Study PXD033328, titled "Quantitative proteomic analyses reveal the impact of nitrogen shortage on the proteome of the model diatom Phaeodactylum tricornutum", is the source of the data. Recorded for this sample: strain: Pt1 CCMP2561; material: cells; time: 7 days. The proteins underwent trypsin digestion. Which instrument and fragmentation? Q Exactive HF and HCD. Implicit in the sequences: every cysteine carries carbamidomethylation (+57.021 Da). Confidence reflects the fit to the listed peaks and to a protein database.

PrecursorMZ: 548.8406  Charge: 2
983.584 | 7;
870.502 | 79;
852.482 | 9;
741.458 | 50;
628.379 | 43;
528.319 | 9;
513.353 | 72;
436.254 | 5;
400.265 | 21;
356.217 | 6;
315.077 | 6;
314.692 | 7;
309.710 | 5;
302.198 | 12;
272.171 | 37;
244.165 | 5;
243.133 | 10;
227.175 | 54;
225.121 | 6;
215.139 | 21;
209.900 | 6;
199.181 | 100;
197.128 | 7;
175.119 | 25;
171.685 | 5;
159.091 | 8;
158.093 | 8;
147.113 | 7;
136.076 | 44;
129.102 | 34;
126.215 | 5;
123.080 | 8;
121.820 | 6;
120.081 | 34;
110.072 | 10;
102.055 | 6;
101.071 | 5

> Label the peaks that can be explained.
102.06 (immonium E), 158.09 (y1-NH3), 175.12 (y1), 199.18 (a2), 215.14 (LE-CO internal), 225.12 (LE-H2O internal), 227.18 (b2), 243.13 (LE internal), 272.17 (y2), 314.69 (y5++), 356.22 (b3), 400.27 (y3), 513.35 (y4), 628.38 (y5), 741.46 (y6), 870.50 (y7), 983.58 (y8)

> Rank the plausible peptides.
#1 LLELDLKPR [99%]

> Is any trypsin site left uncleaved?
No, none.

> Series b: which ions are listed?
b2 and b3.